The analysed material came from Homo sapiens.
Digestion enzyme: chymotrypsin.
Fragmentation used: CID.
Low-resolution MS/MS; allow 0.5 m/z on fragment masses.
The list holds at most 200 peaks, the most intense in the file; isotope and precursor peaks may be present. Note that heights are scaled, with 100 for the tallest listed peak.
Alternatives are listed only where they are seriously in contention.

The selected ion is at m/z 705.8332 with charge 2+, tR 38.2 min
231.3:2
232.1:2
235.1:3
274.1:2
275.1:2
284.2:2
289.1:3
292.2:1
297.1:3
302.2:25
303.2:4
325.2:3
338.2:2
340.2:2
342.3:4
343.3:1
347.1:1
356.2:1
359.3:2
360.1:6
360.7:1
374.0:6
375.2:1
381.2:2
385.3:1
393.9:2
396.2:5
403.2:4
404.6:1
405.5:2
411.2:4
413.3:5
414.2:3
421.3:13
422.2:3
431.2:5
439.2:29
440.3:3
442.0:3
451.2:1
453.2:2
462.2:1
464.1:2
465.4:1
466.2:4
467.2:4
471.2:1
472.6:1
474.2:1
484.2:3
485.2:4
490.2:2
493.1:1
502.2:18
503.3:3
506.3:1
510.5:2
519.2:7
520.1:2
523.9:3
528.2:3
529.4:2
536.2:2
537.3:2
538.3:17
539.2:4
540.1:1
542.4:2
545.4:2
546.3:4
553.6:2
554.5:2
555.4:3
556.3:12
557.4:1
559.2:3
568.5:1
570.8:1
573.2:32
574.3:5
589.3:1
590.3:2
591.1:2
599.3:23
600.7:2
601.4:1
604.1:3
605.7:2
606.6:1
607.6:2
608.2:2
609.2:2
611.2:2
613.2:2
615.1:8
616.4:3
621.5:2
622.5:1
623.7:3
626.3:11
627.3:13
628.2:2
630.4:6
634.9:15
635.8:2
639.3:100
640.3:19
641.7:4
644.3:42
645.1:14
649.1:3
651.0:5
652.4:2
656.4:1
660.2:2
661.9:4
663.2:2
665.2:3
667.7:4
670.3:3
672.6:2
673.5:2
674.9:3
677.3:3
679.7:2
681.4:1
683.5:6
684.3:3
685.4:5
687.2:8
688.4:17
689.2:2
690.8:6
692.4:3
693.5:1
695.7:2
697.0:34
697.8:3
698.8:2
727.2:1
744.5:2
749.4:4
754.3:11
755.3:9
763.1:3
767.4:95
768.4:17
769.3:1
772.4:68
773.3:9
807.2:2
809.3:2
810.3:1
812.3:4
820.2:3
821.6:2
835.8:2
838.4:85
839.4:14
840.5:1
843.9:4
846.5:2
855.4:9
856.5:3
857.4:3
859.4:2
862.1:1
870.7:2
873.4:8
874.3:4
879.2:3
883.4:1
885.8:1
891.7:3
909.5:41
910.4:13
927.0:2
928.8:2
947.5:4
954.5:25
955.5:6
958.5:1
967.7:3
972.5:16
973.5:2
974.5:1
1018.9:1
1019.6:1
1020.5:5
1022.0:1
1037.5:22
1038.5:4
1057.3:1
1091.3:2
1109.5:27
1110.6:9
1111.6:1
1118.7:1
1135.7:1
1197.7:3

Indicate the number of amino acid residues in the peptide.
Its length is 14 residues.

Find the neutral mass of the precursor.
(m/z − 1.00728) × 2 = 1409.652 Da.

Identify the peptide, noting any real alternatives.
1. AAAC[+57.0215]QAAGATVHPW (secure)

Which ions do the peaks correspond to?
y(2) at 302.2, y(3)-H2O at 421.3, y(3) at 439.2, y(3) M+1 at 440.3, b(5)-H2O at 484.2, b(5)-NH3 at 485.2, b(5) at 502.2, b(5) M+1 at 503.3, y(4) at 538.3, y(4) M+1 at 539.2, b(6)-NH3 at 556.3, b(6)-NH3 M+1 at 557.4, b(6) at 573.2, b(6) M+1 at 574.3, y(11)++ at 599.3, b(7)-H2O at 626.3, b(7)-NH3 at 627.3, b(7)-NH3 M+1 at 628.2, y(12)++ at 634.9, y(5) at 639.3, y(5) M+1 at 640.3, b(7) at 644.3, y(6)-H2O at 692.4, y(6)-H2O M+1 at 693.5, parent-H2O++ at 697.0, y(7)-H2O at 749.4, b(9)-H2O at 754.3, y(7) at 767.4, y(7) M+1 at 768.4, b(9) at 772.4, b(9) M+1 at 773.3, y(8) at 838.4, y(8) M+1 at 839.4, b(10)-H2O at 855.4, b(10)-H2O M+1 at 856.5, b(10) at 873.4, b(10) M+1 at 874.3, y(9) at 909.5, y(9) M+1 at 910.4, b(11)-H2O at 954.5, b(11) at 972.5, b(11) M+1 at 973.5, y(10)-NH3 at 1020.5, y(10) at 1037.5, y(10) M+1 at 1038.5, b(12) at 1109.5, b(12) M+1 at 1110.6

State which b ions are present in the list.
b5, b6, b7, b9, b10, b11 and b12.

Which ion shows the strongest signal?
Peak at m/z 639.3, assigned y(5): the last 5 residues (TVHPW), charge 1+.